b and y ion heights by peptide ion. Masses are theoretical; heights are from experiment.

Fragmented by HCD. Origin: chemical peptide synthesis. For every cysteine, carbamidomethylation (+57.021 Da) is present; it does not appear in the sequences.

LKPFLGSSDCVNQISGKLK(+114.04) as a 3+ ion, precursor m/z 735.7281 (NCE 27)
242.186	27	b2
261.156	8	y1
374.240	5	y2
559.356	23	y4
646.388	100	y5
659.827	8	b12^2+
723.856	10	b13^2+
759.472	44	y6
860.438	11	y15^2+
887.531	18	y7
945.504	6	b9
982.499	78	y17^2+
1001.574	34	y8
1105.535	14	b10
1204.603	14	b11
1260.673	7	y10
1318.646	13	b12

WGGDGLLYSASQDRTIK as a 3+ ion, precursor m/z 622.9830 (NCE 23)
147.113	6	y1
244.108	19	b2
259.176	8	y4^2+
301.130	4	b3
380.719	1	y6^2+
416.156	6	b4
424.235	2	y7^2+
459.754	3	y8^2+
503.270	12	y9^2+
517.346	2	y4
584.801	39	y10^2+
586.262	2	b6
632.373	1	y5
641.344	57	y11^2+
697.886	17	y12^2+
699.346	2	b7
726.396	52	y13^2+
760.431	2	y6
783.910	13	y14^2+
812.420	47	y15^2+
840.931	100	y16^2+
847.463	2	y7
860.918	5	b16^2+
918.500	1	y8
1005.532	3	y9
1168.596	2	y10

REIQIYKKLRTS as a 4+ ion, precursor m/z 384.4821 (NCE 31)
106.050	1	y1
207.098	2	y2
264.150	2	b4^2+
286.151	100	b2
336.878	1	y8^3+
363.199	12	y3
366.740	25	y6^2+
399.235	45	b3
417.259	8	y10^3+
448.272	50	y7^2+
476.283	36	y4
477.293	7	b11^3+
504.814	32	y8^2+
527.294	20	b4
568.843	7	y9^2+
604.378	64	y5
640.378	1	b5
732.473	24	y6
895.536	11	y7

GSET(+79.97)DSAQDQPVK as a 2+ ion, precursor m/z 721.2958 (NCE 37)
145.061	12	b2
147.113	36	y1
246.181	14	y2
274.103	4	b3
343.234	100	y3
471.293	13	y4
586.320	29	y5
714.378	24	y6
785.415	34	y7
872.447	46	y8
987.474	27	y9

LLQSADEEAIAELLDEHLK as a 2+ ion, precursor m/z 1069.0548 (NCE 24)
227.175	17	b2
355.234	25	b3
397.256	17	y3
513.303	8	b5
526.298	17	y4
628.330	17	b6
641.325	33	y5
754.409	25	y6
757.373	8	b7
867.493	33	y7
886.415	25	b8
891.941	17	y16^2+
939.460	8	b17^2+
955.971	50	y17^2+
957.452	42	b9
996.536	42	y8
1012.513	8	y18^2+
1067.573	100	y9
1070.536	25	b10
1141.573	8	b11
1180.657	42	y10
1251.694	42	y11
1270.616	8	b12
1380.737	33	y12
1509.780	17	y13
1624.807	42	y14
1695.844	17	y15
1782.876	25	y16